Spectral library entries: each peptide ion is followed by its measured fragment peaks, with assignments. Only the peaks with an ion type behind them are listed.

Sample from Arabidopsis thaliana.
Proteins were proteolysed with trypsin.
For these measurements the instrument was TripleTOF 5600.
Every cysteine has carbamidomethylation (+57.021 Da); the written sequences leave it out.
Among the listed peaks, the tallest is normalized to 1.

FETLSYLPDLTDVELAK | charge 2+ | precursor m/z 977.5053
249.1247 [0.03] [a2]
277.1165 [0.05] [b2]
326.1689 [0.05] [internal LPD]
360.1534 [0.12] [b3-H2O]
378.1657 [0.08] [b3]
460.2815 [0.06] [y4]
559.3445 [0.04] [y5]
560.2778 [0.08] [b5-H2O]
641.3077 [0.06] [internal PDLTDV]
741.3411 [0.04] [b6]
836.4127 [0.04] [b7-H2O]
854.4243 [0.05] [b7]
1100.5803 [1.00] [y10]
1213.6691 [0.23] [y11]
1376.7223 [0.18] [y12]
1463.7515 [0.24] [y13]
Confidence: firm